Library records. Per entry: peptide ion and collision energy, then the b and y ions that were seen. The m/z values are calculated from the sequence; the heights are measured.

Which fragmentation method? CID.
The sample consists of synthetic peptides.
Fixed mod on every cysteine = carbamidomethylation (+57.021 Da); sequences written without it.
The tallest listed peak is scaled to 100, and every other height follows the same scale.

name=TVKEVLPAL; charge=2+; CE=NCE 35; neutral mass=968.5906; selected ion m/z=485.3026
# m/z,Relative intensity,annotation
201.123,7,b2
203.139,2,y2
300.192,81,y3
384.237,17,b7²⁺
413.276,27,y4
419.755,33,b8²⁺
557.329,23,b5
641.387,1,y6
670.413,100,b6
767.466,1,b7
769.482,25,y7
838.503,15,b8

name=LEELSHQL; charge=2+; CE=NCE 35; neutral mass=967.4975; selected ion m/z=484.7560
# m/z,Relative intensity,annotation
242.629,6,y4²⁺
243.134,57,b2
260.160,6,y2
355.179,2,b6²⁺
363.693,8,y6²⁺
372.177,19,b3
397.219,14,y3
419.209,37,b7²⁺
428.214,9,y7²⁺
485.261,1,b4
572.293,4,b5
597.336,21,y5
709.352,12,b6
726.378,100,y6
837.410,8,b7
855.421,6,y7

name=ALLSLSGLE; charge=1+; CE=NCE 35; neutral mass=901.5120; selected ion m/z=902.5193
# m/z,Relative intensity,annotation
385.245,6,b4
405.198,8,y4
498.329,16,b5
518.282,13,y5
585.361,13,b6
605.314,19,y6
642.382,41,b7
718.398,21,y7
755.466,100,b8
831.482,3,y8

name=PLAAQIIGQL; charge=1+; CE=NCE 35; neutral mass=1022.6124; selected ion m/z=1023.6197
# m/z,Relative intensity,annotation
353.218,6,b4
430.266,1,y4
481.277,27,b5
543.350,2,y5
594.361,65,b6
671.409,6,y6
707.445,62,b7
742.446,8,y7
764.466,23,b8
813.483,10,y8
892.525,100,b9

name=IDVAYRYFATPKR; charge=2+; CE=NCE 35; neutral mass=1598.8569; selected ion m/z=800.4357
# m/z,Relative intensity,annotation
400.267,1,y3
501.314,1,y4
572.352,1,y5
636.846,1,y10²⁺
686.380,100,y11²⁺
718.388,1,b6
719.420,2,y6
882.483,4,y7
1200.605,3,b10
1201.648,2,y9
1425.753,10,b12

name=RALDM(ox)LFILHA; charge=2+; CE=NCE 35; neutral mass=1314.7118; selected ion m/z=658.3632
# m/z,Relative intensity,annotation
227.114,21,y2
228.146,2,b2
340.198,12,y3
341.230,4,b3
357.221,5,y6²⁺
430.739,4,y7²⁺
432.226,9,b7²⁺
453.282,5,y4
456.257,36,b4
488.768,11,b8²⁺
544.794,9,y9²⁺
545.310,18,b9²⁺
580.313,5,y10²⁺
600.350,18,y5
603.292,7,b5
613.839,75,b10²⁺
713.434,2,y6
716.376,7,b6
860.470,27,y7
863.444,21,b7
976.528,41,b8
1088.581,4,y9
1089.613,100,b9

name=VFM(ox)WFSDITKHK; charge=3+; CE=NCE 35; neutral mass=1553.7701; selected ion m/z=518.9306
# m/z,Relative intensity,annotation
247.144,15,b2
284.172,2,y2
313.703,2,y5²⁺
371.216,1,y6²⁺
394.180,7,b3
414.732,3,y7²⁺
488.267,9,y8²⁺
513.314,40,y4
580.259,2,b4
581.306,40,y9²⁺
626.398,1,y5
636.310,1,b10²⁺
654.824,100,y10²⁺
704.840,4,b11²⁺
727.327,3,b5
728.358,55,y11²⁺
828.457,2,y7
929.386,3,b7